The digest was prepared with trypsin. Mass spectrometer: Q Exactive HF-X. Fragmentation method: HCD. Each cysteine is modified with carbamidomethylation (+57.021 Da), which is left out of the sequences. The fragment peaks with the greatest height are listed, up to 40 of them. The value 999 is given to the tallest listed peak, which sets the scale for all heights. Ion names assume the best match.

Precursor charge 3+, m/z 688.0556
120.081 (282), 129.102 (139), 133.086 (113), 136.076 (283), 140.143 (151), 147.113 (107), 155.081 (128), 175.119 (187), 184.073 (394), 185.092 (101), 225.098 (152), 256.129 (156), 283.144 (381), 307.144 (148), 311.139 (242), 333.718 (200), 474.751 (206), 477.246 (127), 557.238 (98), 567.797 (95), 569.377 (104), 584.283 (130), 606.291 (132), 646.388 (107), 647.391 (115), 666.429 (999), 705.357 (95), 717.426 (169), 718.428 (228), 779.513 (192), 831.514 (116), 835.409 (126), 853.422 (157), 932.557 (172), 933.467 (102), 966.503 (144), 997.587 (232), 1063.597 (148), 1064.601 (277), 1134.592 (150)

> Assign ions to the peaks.
175.119 y1 +R; 569.377 y5; 666.429 y6 +P; 333.718 y6 2+; 779.513 y7 +L; 997.587 y9 +SM; 225.098 b2 +SH; 584.283 b5 +PVY; 853.422 b8 +PAT; 966.503 b9 +L; 835.409 b8-H2O; 474.751 b9-H2O 2+; 1134.592 b11-H2O; 567.797 b11-H2O 2+; 136.076 Imm-Y

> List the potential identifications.
SHPVYPATLVSMLPPALLR (0.99)

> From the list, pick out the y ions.
y1, y5, y6, y7 and y9.

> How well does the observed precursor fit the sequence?
The error is +0.2 ppm relative to the theoretical m/z of 688.0554.

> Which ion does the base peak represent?
The signal at m/z 666.429 is annotated y6: the last 6 residues (PPALLR), charge 1+.